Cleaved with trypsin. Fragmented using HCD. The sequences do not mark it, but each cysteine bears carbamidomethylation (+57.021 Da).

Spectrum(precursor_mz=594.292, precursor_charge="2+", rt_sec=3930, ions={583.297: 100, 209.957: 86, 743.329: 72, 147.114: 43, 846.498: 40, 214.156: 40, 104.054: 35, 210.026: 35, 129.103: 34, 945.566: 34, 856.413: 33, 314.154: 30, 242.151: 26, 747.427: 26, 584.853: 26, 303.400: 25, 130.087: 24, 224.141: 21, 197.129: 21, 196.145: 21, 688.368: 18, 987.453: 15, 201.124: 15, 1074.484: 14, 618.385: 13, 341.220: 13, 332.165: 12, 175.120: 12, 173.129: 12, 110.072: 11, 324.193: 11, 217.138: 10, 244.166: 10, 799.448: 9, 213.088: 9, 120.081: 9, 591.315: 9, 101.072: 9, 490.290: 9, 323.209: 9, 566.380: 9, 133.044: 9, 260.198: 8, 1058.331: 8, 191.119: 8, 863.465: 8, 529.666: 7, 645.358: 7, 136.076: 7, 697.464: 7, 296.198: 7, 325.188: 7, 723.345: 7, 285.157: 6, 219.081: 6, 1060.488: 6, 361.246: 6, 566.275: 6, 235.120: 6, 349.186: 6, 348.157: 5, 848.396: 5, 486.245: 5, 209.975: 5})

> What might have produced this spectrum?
{"LSMLCPHSSR": "99%"}

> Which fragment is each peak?
583.30 y5, 743.33 y6, 104.05 imm(M), 856.41 y7, 314.15 b3-H2O, 987.45 y8, 201.12 b2, 1074.48 y9, 332.17 b3, 175.12 y1, 173.13 a2, 110.07 imm(H), 133.04 imm(C(cam)), 566.28 y5-NH3, 349.19 y3, 486.25 y4
Likely also present: QLVVEKETIK (2+, m/z 593.86): 147.11 y1, 242.15 b2, 260.20 y2, 341.22 b3, 361.25 y3, 490.29 y4, 618.39 y5, 747.43 y6, 846.50 y7, 945.57 y8